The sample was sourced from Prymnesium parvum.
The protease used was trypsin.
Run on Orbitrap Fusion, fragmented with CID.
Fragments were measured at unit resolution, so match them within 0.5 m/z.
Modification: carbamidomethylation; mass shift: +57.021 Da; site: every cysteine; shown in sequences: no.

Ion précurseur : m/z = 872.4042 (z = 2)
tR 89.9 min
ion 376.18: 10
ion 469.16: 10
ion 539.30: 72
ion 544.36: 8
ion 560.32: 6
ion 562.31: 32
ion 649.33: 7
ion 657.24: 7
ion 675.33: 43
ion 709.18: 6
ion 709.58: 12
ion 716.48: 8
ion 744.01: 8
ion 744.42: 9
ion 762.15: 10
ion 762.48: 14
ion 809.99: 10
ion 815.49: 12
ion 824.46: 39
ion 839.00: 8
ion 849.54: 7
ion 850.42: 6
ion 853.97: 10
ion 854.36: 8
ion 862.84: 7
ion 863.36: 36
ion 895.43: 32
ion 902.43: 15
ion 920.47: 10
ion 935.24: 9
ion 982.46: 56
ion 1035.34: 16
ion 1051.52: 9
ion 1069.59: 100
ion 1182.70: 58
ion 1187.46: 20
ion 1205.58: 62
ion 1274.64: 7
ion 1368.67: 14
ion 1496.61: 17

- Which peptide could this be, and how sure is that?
  DDSMLISSADGIYQTK - 99%

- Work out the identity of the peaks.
  - y3+, 376.18
- y4+, 539.30
- b5-H2O+, 544.36
- b5+, 562.31
- b6-H2O+, 657.24
- b6+, 675.33
- y6+, 709.58
- b7-H2O+, 744.42
- b7+, 762.48
- y7+, 824.46
- b8+, 849.54
- p-H2O++, 863.36
- y8+, 895.43
- b9-H2O+, 902.43
- b9+, 920.47
- y9+, 982.46
- b10+, 1035.34
- y10-H2O+, 1051.52
- y10+, 1069.59
- y11+, 1182.70
- b12-H2O+, 1187.46
- b12+, 1205.58
- b13+, 1368.67
- b14+, 1496.61

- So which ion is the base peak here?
  The annotation at m/z 1069.59 is y10+, which stands for the last 10 residues (SSADGIYQTK), charge 1+.